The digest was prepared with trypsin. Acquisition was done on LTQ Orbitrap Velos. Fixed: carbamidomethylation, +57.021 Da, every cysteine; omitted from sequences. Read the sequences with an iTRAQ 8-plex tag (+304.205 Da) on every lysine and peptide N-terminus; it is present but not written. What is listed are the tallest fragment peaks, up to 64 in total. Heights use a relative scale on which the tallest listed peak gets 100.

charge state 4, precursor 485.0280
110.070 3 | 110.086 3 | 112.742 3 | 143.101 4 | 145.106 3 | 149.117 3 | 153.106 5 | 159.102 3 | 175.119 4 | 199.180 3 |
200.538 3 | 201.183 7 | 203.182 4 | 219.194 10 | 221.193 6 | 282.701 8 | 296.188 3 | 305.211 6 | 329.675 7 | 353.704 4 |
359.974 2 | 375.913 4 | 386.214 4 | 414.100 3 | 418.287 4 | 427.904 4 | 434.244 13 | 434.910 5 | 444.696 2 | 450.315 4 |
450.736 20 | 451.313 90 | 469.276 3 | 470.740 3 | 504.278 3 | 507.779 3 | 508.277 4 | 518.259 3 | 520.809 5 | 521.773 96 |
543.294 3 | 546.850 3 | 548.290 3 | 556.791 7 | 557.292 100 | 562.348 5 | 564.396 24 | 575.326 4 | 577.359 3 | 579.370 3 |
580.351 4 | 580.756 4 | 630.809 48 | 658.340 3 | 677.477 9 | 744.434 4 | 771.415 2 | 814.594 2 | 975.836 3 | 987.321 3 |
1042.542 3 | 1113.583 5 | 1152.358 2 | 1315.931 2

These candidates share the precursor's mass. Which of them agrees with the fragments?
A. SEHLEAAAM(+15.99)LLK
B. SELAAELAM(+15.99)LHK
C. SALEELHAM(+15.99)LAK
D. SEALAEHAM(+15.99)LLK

A

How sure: 0.99
What each peak is:
110.070 imm. H
282.701 y(2)++
305.211 cleaved tag
329.675 b(3)++
386.214 b(4)++
450.736 b(5)++
451.313 y(1)
521.773 b(7)++
548.290 b(8)-H2O++
557.292 b(8)++
564.396 y(2)
575.326 y(8)-NH3++
630.809 b(9)++
658.340 b(3)
677.477 y(3)
771.415 b(4)
1042.542 b(7)
1113.583 b(8)